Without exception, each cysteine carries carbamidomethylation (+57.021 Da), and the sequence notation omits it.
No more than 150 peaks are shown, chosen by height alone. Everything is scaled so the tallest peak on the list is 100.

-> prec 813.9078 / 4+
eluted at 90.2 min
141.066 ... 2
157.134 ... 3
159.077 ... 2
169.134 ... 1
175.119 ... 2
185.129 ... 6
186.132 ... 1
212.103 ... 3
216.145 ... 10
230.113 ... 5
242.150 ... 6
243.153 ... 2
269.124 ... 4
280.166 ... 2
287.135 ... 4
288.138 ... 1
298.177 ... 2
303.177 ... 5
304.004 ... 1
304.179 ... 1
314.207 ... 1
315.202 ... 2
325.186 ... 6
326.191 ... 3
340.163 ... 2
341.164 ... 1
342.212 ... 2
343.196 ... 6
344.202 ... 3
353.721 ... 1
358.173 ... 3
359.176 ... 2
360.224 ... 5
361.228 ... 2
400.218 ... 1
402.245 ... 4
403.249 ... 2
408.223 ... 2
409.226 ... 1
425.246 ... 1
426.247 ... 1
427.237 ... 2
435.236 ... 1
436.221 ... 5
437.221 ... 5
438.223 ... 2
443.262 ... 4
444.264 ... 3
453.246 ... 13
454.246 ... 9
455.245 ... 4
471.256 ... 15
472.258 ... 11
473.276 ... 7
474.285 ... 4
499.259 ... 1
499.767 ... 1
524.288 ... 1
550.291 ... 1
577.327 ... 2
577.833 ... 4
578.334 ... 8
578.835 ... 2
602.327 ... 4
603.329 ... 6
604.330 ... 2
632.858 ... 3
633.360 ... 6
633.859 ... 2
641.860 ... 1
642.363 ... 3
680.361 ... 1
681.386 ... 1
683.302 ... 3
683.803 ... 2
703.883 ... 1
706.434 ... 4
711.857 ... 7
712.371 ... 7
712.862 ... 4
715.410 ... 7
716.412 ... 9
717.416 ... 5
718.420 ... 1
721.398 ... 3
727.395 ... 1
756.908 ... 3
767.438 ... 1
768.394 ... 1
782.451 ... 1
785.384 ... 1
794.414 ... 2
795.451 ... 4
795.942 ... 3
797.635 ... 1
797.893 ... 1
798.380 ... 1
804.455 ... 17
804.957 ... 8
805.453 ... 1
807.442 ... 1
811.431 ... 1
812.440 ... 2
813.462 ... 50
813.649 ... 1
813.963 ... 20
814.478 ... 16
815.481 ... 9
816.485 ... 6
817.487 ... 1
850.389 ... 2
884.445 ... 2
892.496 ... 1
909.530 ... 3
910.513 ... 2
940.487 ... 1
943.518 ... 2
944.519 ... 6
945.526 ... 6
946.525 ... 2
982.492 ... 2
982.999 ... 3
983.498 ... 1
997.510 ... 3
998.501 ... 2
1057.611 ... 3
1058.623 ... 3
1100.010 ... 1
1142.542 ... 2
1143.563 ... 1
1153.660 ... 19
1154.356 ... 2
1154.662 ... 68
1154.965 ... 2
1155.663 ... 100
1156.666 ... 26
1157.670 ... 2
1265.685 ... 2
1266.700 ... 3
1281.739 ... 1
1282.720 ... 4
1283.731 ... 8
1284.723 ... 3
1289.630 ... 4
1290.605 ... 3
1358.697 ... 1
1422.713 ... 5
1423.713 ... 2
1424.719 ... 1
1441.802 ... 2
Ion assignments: b2-H2O 212.103; b2 230.113; b3-H2O 269.124; b3 287.135; b3 isotope 288.138; y9++ 499.259; y14++ 711.857; y15++ 768.394; b15-NH3++ 785.384; y17++ 884.445; y8 940.487; y19++ 982.492; y19++ isotope 982.999; y19++ 2nd isotope 983.498; y9 997.510; b11 1142.542; b12 1289.630; y14-CH4SO 1358.697; y14 1422.713; y14 isotope 1423.713; y14 2nd isotope 1424.719
Possible identities:
1. TQGEDVRVEGAFPVTMLPGDGVGPELM(ox)HAVK, 90%
Elemental formula: C141H226N38O46S2 | Precursor error: +2.0 ppm | Taxon: Bos taurus | Measured neutral mass: 3251.602 Da
Likely interfering peptide: LAGTQPLEVLEAVQR, charge 2, m/z 812.46; its peaks: y1 175.119; b2 185.129; b3 242.150; y2 303.177; b4 343.196; y3 402.245; b5 471.256; y5 602.327; y6 715.410; y7 814.478; y8 943.518; y10 1153.660

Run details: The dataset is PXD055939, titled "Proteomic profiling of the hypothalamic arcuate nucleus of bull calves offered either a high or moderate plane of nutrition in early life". Sample origin: Bos taurus. The sample: material: hypothalamic arcuate nucleus. The proteins had been digested by trypsin. How were the spectra acquired? On Q Exactive HF, using HCD.